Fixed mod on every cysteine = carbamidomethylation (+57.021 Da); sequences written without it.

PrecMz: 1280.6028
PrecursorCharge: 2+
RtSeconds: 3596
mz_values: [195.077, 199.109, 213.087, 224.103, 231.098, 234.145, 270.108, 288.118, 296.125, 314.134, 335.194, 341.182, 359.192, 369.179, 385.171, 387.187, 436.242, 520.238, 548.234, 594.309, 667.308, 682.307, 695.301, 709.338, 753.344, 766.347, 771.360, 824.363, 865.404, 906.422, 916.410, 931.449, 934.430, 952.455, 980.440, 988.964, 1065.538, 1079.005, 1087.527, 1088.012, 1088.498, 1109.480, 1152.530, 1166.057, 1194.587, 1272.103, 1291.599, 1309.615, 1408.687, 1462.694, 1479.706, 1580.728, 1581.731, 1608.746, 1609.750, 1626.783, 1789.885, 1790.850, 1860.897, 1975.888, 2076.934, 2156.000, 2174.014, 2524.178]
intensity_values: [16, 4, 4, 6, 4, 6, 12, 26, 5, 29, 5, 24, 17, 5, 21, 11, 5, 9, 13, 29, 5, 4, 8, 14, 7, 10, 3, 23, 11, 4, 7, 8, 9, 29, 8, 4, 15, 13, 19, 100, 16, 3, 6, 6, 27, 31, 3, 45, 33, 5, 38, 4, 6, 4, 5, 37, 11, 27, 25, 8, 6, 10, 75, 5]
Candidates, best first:
* ETGVPTDAYFAVDEIKDDGTTTSK (confident, 99%)
Mods: none; Molecular formula: C110H170N26O44; Monoisotopic mass: 2559.1864 Da; Precursor mass error: +1.8 ppm; Share of listed intensity explained: 73%; Protein's organism: Sordaria macrospora; Order taken from the database: E1-T2, G19-T20, S23-K24
Peak annotations:
y2 +SK	234.15
y3 +T	335.19
y4 +T	436.24
y6 +GT	594.31
y7 +D	709.34
y8 +D	824.36
y9 +K	952.46
y10 +I	1065.54
y11 +E	1194.59
y12 +D	1309.62
y13 +V	1408.69
y14 +A	1479.71
y15 +F	1626.78
y16 +Y	1789.89
y17 +A	1860.90
y18 +D	1975.89
y19 +T	2076.93
y20 +P	2174.01
y20 2+	1087.53
b2 +ET	231.10
b3 +G	288.12
b4 +V	387.19
b8	771.36
b9 +Y	934.43
b11 +FA	1152.53
b15	1608.75
y12-H2O	1291.60
y14-NH3	1462.69
y15-NH3	1609.75
y20-H2O	2156.00
y20-NH3 2+	1079.01
b2-H2O	213.09
b3-H2O	270.11
b4-H2O	369.18
b7-H2O	682.31
b8-H2O	753.34
b9-H2O	916.41
a4	359.19
a9	906.42
precursor-NH3 2+	1272.10
internal-PT	199.11
internal-PTD-H2O	296.13
internal-PTD	314.13
internal-PTDA	385.17
internal-PTDAY	548.23
internal-PTDAYF	695.30

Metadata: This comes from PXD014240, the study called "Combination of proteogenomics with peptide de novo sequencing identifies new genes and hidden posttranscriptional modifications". This one is from Sordaria macrospora. Experimental condition: strain: R19027 (wild type); genotype: wild type; genome: PRJNA391581; material: mycelium; time: 7 days; medium: BMM liquid medium; method: trypsin digestion, pH 8. Proteins were subjected to digestion with trypsin.